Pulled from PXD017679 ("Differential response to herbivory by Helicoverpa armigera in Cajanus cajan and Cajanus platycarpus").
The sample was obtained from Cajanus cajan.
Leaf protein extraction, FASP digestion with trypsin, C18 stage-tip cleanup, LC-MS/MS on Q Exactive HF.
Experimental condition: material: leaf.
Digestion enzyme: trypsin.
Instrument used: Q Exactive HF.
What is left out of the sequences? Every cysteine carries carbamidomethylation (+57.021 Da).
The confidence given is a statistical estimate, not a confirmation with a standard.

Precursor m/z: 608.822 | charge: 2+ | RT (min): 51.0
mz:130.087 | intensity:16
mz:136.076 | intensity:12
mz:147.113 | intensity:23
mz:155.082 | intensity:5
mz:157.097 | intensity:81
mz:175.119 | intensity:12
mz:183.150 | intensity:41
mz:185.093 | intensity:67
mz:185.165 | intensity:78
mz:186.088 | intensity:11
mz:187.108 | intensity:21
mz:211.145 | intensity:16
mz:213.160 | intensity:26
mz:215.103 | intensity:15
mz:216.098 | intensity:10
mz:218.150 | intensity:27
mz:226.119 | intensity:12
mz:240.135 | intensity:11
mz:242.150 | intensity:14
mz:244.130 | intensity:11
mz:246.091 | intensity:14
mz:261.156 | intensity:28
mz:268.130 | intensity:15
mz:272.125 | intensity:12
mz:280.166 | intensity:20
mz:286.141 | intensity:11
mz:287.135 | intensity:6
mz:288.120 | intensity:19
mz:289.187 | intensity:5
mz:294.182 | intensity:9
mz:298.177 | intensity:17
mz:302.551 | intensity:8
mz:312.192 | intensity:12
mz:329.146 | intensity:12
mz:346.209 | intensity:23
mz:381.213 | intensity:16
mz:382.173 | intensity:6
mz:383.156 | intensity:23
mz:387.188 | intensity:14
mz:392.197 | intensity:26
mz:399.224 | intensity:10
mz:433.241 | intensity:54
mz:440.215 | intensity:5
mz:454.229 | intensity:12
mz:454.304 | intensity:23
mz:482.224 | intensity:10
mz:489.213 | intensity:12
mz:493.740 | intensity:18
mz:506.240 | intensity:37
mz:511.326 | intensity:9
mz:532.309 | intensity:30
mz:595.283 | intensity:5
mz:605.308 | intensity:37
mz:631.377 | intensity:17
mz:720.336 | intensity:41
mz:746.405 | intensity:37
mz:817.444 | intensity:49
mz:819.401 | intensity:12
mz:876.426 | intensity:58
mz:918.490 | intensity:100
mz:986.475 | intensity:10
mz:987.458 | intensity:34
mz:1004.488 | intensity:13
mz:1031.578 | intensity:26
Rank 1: VLQGVDVNMNK
Match confidence: very strong
Mods: none
Calculated monoisotopic mass: 1215.6282 Da
Share of listed intensity explained: 36%
Cleavages seen: 9 of 10
Taxon: Cajanus cajan
Order taken from the database: V1-L2
Fragment ions: 130.087 y1-NH3, 147.113 y1, 185.165 a2, 213.160 b2, 244.130 y2-NH3, 261.156 y2, 272.125 internal GVD, 329.146 internal DVN, 381.213 b4-NH3, 392.197 y3, 489.213 y4-NH3, 493.740 y9-H2O^2, 506.240 y4, 605.308 y5, 720.336 y6, 819.401 y7, 876.426 y8, 986.475 y9-H2O, 987.458 y9-NH3, 1004.488 y9